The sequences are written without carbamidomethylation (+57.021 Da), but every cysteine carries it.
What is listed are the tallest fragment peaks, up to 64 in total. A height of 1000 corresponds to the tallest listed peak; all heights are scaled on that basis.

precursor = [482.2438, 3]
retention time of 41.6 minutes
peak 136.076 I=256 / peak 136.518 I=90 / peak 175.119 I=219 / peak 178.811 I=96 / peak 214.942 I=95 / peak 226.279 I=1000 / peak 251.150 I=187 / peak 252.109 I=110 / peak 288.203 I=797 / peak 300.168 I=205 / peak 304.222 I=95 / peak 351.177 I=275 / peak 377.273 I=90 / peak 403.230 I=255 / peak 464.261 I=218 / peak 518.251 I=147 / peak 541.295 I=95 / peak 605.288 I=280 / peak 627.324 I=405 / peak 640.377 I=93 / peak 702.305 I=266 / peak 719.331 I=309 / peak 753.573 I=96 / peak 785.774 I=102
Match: VNHIYVNSDDIR (prob. 99%)
Mods: none; Calculated mass: 1443.7106 Da; Share of listed intensity explained: 64%; Protein's organism: Chlamydomonas reinhardtii; Observed mass: 1443.710 Da; Order not shown by the fragments: V1-H3
Fragment ions: 175.12: y1 +R, 288.20: y2 +I, 403.23: y3 +D, 518.25: y4 +D, 605.29: y5 +S, 719.33: y6 +N, 351.18: b3 +VNH, 464.26: b4 +I, 627.32: b5 +Y, 702.31: y6-NH3, 251.15: int(HI), 252.11: int(NH), 136.08: imm Y

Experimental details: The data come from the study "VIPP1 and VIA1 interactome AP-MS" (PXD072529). The study's record names Synechocystis sp. PCC 6803 and Chlamydomonas reinhardtii. Sample conditions: extract: co-immunoprecipitation eluate, in-gel trypsin digest. The sample was digested using trypsin. Method used for fragmentation: HCD.